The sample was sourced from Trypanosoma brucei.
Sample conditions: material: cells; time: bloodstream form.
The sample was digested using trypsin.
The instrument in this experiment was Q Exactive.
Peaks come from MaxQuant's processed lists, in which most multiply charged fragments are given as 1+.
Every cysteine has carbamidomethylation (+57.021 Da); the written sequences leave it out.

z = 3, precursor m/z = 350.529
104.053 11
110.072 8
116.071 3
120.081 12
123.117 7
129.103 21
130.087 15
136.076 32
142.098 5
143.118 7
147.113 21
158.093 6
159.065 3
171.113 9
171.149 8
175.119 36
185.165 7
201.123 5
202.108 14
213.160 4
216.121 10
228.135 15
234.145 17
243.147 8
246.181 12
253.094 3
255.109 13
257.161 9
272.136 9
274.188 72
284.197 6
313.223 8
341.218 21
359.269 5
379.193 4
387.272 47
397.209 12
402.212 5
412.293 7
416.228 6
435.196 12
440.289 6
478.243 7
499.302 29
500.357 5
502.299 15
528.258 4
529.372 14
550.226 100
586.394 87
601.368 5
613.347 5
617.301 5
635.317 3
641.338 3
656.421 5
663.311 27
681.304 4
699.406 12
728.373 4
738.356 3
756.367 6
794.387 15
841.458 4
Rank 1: DRYDLIVR - 0.99
Calculated monoisotopic mass: 1048.5665 Da | Share of listed intensity explained: 42% | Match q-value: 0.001 | Protein match: Eukaryotic translation initiation factor 3 subunit 7-like protein (Tb06.26G9.950, Q587A3) | Residues: 326-333 | Protein's organism: Trypanosoma brucei
What each peak is: 136.08 (imm Y), 158.09 (y1-NH3), 175.12 (y1), 185.17 (internal IV-CO), 213.16 (internal IV), 255.11 (b2-NH3), 257.16 (y2-NH3), 272.14 (b2), 274.19 (y2), 387.27 (y3), 435.20 (b3), 500.36 (y4), 550.23 (b4), 635.32 (a5), 663.31 (b5)